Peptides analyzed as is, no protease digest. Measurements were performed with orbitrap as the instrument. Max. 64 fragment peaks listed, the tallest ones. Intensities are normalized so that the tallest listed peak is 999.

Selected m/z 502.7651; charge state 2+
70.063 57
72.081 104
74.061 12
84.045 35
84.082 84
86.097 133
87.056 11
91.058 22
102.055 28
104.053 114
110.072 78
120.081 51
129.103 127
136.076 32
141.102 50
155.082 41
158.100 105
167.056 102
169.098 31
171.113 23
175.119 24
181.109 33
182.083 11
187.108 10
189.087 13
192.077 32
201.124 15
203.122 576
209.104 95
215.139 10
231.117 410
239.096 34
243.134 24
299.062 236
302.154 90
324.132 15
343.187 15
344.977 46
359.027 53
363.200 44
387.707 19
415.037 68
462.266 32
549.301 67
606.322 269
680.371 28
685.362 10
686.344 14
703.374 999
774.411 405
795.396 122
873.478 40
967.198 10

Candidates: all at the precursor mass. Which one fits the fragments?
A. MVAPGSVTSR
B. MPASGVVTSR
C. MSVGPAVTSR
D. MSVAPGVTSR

Answer: A

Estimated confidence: near certain, 99%
Fragment matches: 72.081 (imm. V), 74.061 (imm. T), 104.053 (imm. M), 141.102 (internal-AP-28), 155.082 (internal-PG), 169.098 (internal-AP), 171.113 (internal-VA), 175.119 (y1), 187.108 (internal-SV), 189.087 (internal-TS), 201.124 (internal-VT), 203.122 (a2), 231.117 (b2), 302.154 (b3), 343.187 (y7-18^2), 363.200 (y3), 387.707 (y8^2), 462.266 (y4), 549.301 (y5), 606.322 (y6), 685.362 (y7-18), 686.344 (y7-17), 703.374 (y7), 774.411 (y8), 873.478 (y9)